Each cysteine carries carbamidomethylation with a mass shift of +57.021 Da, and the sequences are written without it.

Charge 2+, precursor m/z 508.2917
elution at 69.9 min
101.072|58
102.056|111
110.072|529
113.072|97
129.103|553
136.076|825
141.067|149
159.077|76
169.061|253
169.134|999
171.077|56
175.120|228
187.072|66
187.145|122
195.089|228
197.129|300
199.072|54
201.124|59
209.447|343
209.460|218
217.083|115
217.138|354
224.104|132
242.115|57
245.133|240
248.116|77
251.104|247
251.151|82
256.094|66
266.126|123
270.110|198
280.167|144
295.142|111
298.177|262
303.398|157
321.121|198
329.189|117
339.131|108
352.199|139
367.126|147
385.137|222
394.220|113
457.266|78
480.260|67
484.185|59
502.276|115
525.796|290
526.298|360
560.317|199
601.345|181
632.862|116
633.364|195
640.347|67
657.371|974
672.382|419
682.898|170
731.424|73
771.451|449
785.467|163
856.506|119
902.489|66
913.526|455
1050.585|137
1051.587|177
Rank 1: LMVAVQQAR
Probability: 0.99
Chemical formula: C43H78N14O12S
Share of listed intensity explained: 15%
Bonds covered: 6 of 8
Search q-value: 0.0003
Protein: Small ribosomal subunit protein mS40 (mRpS18B, Q9VIN9)
Measured neutral mass: 1014.569 Da
Fragment annotation: 175.120 y1+ | 502.276 y4+ | 601.345 y5+ | 672.382 y6+ | 771.451 y7+ | 902.489 y8+ | 245.133 b2+ | 217.138 a2+ | 101.072 Q immonium
Probable second peptide in the scan: EGTDYPVTIHGAKPGQTVR [z=4] - 187.072 b2+ | 560.317 y5+ | 657.371 y6+ | 785.467 y7+ | 856.506 y8+ | 913.526 y9+ | 1050.585 y10+

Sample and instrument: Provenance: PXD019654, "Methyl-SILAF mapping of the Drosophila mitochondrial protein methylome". Sample source (organism): Drosophila melanogaster. The peptides come from proteins digested with trypsin. For these spectra the fragmentation method was HCD.